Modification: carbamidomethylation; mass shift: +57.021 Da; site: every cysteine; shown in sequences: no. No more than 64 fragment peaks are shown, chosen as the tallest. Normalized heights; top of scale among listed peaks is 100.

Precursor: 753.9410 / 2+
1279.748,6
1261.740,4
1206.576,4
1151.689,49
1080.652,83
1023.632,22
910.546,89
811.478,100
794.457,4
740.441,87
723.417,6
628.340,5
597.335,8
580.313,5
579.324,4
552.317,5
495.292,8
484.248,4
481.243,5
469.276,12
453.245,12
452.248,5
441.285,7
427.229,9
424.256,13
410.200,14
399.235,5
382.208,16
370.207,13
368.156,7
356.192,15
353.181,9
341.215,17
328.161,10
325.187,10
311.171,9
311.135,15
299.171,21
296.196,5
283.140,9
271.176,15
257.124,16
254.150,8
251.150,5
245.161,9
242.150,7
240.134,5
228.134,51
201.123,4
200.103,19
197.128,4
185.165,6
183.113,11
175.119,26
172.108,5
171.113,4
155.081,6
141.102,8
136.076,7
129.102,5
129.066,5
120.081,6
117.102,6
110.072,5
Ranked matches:
- GAVQAGLVAPAAAAALR, 99%
Molecular formula: C66H115N21O19 | Calculated mass: 1505.8678 Da | Mass error: -0.2 ppm | Intensity explained: 75% | Bond coverage: 9 of 16 | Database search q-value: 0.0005 | Residues whose order the peaks leave open: G1-A2, P10-L16
Annotated peaks: y9+ 811.478; y10+ 910.546; y8+ 740.441; y12+ 1080.652; b3+ 228.134; y13+ 1151.689; y1+ 175.119; y11+ 1023.632; int AVQ 299.171; int QA 200.103; int QAG 257.124; int PAAAA 382.208; y2-NH3+ 271.176; b4+ 356.192; b5-NH3+ 410.200; int AVQA 370.207; int PAAAAA 453.245; int APAA 311.171; b5+ 427.229; b7+ 597.335; int AGL 242.150; y14+ 1279.748; y8-NH3+ 723.417; int APA 240.134; a5+ 399.235; b7-NH3+ 580.313; b2+ 129.066; int QA-CO 172.108; int AV 171.113; b7-H2O+ 579.324; b6+ 484.248; y9-NH3+ 794.457

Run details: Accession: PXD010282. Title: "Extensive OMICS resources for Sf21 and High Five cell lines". The study covers Spodoptera frugiperda and Trichoplusia ni. Sample details: strain: Sf21; material: cells; extract: tryptic peptides, high pH reversed-phase prefractionated; method: MaxQuant Andromeda peak list, HCD FTMS. Protease for the digest: trypsin. Fragment m/z values are singly charged equivalents where a charge could be assigned, and as recorded otherwise.